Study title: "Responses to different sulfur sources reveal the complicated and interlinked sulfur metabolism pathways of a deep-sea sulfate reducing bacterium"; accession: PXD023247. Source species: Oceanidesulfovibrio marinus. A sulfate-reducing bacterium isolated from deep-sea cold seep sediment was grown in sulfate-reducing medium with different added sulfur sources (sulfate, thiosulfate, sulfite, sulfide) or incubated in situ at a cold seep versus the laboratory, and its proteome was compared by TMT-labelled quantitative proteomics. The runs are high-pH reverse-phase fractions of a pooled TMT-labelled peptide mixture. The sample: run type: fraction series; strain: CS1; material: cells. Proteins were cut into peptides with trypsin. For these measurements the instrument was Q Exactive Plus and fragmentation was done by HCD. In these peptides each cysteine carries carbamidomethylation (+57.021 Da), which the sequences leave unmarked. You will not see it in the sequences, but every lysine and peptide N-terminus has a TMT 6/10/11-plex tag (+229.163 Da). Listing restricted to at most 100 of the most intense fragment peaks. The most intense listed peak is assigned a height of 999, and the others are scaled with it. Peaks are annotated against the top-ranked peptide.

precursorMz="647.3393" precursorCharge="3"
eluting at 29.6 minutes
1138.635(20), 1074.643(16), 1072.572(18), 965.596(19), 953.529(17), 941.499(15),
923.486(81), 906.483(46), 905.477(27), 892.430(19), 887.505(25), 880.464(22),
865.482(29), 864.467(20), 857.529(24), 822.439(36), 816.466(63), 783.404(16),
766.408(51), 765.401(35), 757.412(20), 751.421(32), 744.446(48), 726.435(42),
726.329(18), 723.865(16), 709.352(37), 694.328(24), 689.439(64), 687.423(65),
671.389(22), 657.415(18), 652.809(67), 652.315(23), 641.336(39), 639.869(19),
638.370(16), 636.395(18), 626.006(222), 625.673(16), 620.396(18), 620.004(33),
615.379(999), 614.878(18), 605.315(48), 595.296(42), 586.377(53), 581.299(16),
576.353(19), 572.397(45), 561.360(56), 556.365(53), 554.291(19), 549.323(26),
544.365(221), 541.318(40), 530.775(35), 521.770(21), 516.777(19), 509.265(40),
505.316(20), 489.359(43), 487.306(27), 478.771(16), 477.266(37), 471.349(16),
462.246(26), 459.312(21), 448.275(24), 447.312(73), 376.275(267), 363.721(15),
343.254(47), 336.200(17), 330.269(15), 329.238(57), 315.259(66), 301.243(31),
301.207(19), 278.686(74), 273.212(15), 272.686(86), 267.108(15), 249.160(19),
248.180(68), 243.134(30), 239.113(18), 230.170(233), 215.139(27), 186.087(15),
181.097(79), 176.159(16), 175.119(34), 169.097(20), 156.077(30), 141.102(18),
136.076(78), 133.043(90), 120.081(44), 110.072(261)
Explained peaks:
376.275 → y1+
489.359 → y2+
636.395 → y3+
751.421 → y4+
880.464 → y5+
509.265 → y6++
329.238 → b1+
549.323 → b3+
709.352 → b4+
822.439 → b5+
923.486 → b6+
530.775 → b7++
595.296 → b8++
652.809 → b9++
726.329 → b10++
471.349 → y2-H2O+
572.397 → y3-CH4SO+
687.423 → y4-CH4SO+
816.466 → y5-CH4SO+
953.529 → y6-CH4SO+
477.266 → y6-CH4SO++
905.477 → b6-H2O+
521.770 → b7-H2O++
301.243 → a1+
626.006 → parent-CH4SO+++
641.336 → parent-H2O+++
110.072 → imm. H
133.043 → imm. C(cam)
136.076 → imm. Y
230.170 → cleaved tag
Likeliest peptide: VGYCLTHEDM(+15.99)IK (99%)
Theoretical neutral mass: 1938.9949 Da; Precursor error: +0.6 ppm; Residues the ladder does not order: G2-Y3